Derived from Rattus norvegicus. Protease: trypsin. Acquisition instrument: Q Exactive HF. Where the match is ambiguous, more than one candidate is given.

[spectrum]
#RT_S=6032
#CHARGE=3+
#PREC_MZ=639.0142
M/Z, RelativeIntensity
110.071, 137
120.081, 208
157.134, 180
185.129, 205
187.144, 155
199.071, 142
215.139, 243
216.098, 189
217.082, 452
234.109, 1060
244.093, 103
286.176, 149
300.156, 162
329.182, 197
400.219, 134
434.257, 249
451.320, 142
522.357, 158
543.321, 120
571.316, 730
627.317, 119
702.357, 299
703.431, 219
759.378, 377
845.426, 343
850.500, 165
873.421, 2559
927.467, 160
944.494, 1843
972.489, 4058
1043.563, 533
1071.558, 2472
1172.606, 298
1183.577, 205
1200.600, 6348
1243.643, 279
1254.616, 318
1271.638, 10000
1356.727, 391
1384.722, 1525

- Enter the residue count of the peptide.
  15 residues in total.

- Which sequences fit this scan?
  - [TMTpro]-EHMGNVVEALIALTN	0.99

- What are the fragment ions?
  110.071 -> imm. H, 157.134 -> int(AL-CO), 185.129 -> int(AL), 187.144 -> int(LT-CO), 215.139 -> int(LT), 216.098 -> y2-H2O, 217.082 -> y2-NH3, 234.109 -> y2, 286.176 -> int(ALT), 300.156 -> int(VEA), 329.182 -> y3-H2O, 400.219 -> y4-H2O, 434.257 -> b1, 543.321 -> a2, 571.316 -> b2, 627.317 -> b9-H2O²⁺, 702.357 -> b3, 759.378 -> b4, 845.426 -> a5, 873.421 -> b5, 944.494 -> a6, 972.489 -> b6, 1043.563 -> a7, 1071.558 -> b7, 1172.606 -> a8, 1183.577 -> b8-NH3, 1200.600 -> b8, 1243.643 -> a9, 1254.616 -> b9-NH3, 1271.638 -> b9, 1356.727 -> a10, 1384.722 -> b10

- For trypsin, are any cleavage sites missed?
  Zero missed sites.